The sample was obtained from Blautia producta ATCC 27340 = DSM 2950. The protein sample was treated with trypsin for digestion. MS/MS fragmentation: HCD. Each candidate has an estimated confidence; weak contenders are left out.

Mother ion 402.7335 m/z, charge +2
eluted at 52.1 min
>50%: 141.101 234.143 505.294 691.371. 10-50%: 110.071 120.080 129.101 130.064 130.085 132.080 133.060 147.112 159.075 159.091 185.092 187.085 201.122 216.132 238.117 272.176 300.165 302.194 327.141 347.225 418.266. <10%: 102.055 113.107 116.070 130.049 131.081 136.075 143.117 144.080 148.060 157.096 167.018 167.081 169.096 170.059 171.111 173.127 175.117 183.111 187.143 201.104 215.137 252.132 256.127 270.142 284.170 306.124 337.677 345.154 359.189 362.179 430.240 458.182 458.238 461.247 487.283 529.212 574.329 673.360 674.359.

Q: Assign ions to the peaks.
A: 129.101 = y1-H2O; 130.085 = y1-NH3; 131.081 = internal SA-CO; 147.112 = y1; 159.075 = internal SA; 159.091 = imm. W; 201.122 = y4-NH3 2+; 216.132 = y2-H2O; 234.143 = y2; 272.176 = a2; 300.165 = b2; 327.141 = internal WSA-H2O; 337.677 = y6-NH3 2+; 345.154 = internal WSA; 347.225 = y3; 359.189 = internal SALS; 418.266 = y4; 430.240 = a4; 458.238 = b4; 487.283 = y5-H2O; 505.294 = y5; 673.360 = y6-H2O; 691.371 = y6

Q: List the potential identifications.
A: LWSALSK
Assignment confidence: 0.99

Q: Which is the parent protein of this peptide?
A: Formate acetyltransferase (pflB, A0ABX6J4K2), residues 49 to 55.

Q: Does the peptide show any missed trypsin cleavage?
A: No missed sites.